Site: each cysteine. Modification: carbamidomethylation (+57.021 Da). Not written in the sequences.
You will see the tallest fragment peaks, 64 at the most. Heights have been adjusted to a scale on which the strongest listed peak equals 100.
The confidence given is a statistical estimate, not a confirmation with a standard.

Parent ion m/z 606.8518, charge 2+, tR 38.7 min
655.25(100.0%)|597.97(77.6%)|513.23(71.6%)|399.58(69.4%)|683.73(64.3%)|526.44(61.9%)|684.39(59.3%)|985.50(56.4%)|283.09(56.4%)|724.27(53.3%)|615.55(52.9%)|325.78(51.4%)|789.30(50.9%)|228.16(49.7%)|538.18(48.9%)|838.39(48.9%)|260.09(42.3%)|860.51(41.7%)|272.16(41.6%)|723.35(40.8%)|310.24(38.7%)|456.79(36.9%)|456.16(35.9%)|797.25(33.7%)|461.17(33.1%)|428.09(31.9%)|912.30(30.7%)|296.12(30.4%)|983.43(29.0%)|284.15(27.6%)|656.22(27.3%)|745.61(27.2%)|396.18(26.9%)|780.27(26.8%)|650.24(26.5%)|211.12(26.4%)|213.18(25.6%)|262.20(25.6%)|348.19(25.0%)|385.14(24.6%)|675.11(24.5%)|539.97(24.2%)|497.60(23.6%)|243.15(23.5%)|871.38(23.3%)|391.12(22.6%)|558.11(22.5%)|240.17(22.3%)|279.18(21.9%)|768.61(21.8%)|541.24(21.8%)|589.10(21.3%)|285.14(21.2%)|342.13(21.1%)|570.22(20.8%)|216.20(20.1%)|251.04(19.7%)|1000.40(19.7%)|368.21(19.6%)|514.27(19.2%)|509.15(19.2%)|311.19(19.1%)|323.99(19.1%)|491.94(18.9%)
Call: QTTNLPANLLK
ID confidence: good, 95%
Elemental formula: C53H93N15O17
Theoretical neutral mass: 1211.6874 Da
Precursor error: +1.4 ppm
Matched intensity: 18%
Backbone bonds with an ion: 3 of 10
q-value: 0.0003
Protein match: Uncharacterized protein YceG (yceG, O34809)
Protein positions: 434-444
Taxon: Bacillus subtilis
Neutral mass: 1211.689 Da
Order not fixed by the main ion series: Q1-T2, T3-N4, L5-L9, L10-K11
Explained peaks: 213.18 (b2-NH3); 243.15 (y2-NH3); 260.09 (y2); 428.09 (b4-NH3); 541.24 (b5-NH3 or y5-NH3); 558.11 (b5 or y5); 597.97 (precursor-H2O++); 655.25 (y6 or b6); 768.61 (y7); 983.43 (y9)

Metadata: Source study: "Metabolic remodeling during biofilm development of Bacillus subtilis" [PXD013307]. The sample is from Bacillus subtilis subsp. subtilis NCIB 3610 = ATCC 6051 = DSM 10. Sample conditions: strain: NCIB 3610; material: pellicle biofilm cells; time: 28 h. Enzymatic digestion was performed using trypsin. The fragmentation method was HCD. Low-resolution MS/MS; allow 0.5 m/z on fragment masses.